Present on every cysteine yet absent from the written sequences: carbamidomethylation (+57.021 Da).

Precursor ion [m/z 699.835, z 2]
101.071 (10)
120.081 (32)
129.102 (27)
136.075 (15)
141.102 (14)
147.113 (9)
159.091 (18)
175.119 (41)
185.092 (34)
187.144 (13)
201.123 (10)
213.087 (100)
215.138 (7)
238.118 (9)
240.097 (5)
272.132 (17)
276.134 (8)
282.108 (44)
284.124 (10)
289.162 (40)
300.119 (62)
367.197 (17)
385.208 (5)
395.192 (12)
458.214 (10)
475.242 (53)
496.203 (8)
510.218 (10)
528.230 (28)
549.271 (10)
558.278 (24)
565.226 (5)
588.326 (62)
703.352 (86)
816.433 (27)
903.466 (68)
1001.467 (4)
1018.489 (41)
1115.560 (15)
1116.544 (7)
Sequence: (-17.03)-QTAPDSLDLWNR
Conf.: firm
Modified residues: cyclisation to pyroglutamate on the N-terminus
Elemental formula: C61H91N17O21
Calculated monoisotopic mass: 1397.6575 Da
Bond coverage: 10 of 11
From protein: Protein prune homolog 2 (PRUNE2, Q8WUY3)
Position in protein: 1106-1117
Taxon: Homo sapiens
Neutral mass: 1397.655 Da
What each peak is:
- 101.071: immonium Q
- 159.091: immonium W
- 175.119: y1
- 185.092: a2
- 201.123: int. SL
- 213.087: b2
- 272.132: y2-NH3
- 282.108: int. PDS-H2O
- 284.124: b3
- 289.162: y2
- 300.119: int. PDS
- 458.214: y3-NH3
- 475.242: y3
- 496.203: b5
- 528.230: int. PDSLD
- 549.271: y9-H2O^2
- 558.278: y9^2
- 565.226: b6-H2O
- 588.326: y4
- 703.352: y5
- 816.433: y6
- 903.466: y7
- 1001.467: y8-NH3
- 1018.489: y8

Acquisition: Biological source: Homo sapiens. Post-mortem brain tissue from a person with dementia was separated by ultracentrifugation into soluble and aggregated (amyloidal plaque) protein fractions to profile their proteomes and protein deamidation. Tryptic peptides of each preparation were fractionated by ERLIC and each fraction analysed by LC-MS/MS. Sample conditions: run type: fraction series; material: post-mortem brain tissue; clinical group: dementia; fraction: ERLIC fraction 13. Proteolysis: trypsin. The fragmentation method was HCD.